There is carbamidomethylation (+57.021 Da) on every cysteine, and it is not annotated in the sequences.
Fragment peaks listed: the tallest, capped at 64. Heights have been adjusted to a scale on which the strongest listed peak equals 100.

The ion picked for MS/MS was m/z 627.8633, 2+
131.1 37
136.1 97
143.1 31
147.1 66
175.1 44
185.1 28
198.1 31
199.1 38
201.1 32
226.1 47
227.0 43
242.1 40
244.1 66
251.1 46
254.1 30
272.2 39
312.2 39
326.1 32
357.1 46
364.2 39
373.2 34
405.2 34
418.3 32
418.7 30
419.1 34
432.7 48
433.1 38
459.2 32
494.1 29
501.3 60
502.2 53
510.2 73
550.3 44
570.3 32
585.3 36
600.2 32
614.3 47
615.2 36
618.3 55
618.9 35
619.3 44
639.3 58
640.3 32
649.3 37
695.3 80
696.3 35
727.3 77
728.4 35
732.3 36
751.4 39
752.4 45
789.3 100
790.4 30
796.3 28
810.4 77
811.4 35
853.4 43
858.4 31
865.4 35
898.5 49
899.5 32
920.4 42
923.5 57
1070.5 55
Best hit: QDIFQIHLIK
Confidence in the match: 0.99
Close rivals: n/a
Calculated monoisotopic mass: 1253.7132 Da; Error: -0.9 ppm; Bonds covered: 7 of 9; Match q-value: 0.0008; Protein: Uncharacterized AAA domain-containing protein ycf46 (Tery_1047, Q117A5); Organism: Trichodesmium erythraeum; Measured neutral mass: 1253.712 Da; Residues whose order the peaks leave open: Q1-D2
Peak annotations: 147.1 -> y1; 244.1 -> b2; 312.2 -> y5++; 357.1 -> b3; 373.2 -> y3; 510.2 -> y4; 618.9 -> parent-H2O++; 751.4 -> y6; 898.5 -> y7; 899.5 -> y7 M+1

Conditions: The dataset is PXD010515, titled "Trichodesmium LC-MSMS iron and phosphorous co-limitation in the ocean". Biological source: Trichodesmium erythraeum IMS101. Protease: trypsin. Recorded on Orbitrap Fusion. MS2 resolution: low (0.5 m/z tolerance).